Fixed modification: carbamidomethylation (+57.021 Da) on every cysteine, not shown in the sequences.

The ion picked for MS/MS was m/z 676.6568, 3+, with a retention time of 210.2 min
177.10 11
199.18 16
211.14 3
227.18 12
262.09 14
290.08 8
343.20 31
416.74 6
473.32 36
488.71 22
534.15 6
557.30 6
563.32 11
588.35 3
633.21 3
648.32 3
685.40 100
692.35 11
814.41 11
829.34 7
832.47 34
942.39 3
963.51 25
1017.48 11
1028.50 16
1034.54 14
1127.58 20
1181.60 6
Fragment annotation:
- a2, 262.09
- b2, 290.08
- y6²⁺, 343.20
- y7²⁺, 416.74
- y4, 473.32
- b4, 534.15
- y5, 588.35
- b5, 633.21
- y6, 685.40
- b7-H2O, 829.34
- y7, 832.47
- y8, 963.51
- y9, 1034.54
- y10, 1181.60
Peptide call: CEEDVLTFAMFPDIGRK
Probability: 0.99
PTMs: only the fixed ones | Molecular formula: C89H138N22O28S2 | Mass error: -0.3 ppm | From protein: Pyruvate carboxylase subunit B (pycB, Q88C37) | Location: 421-437 | Order not shown by the fragments: C1-E2, E3-D4, L6-T7, I14-K17

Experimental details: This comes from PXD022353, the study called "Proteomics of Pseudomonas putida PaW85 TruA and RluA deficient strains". Organism: Pseudomonas putida KT2440. Proteins were digested with trypsin. Measurements were performed with LTQ Orbitrap XL as the instrument.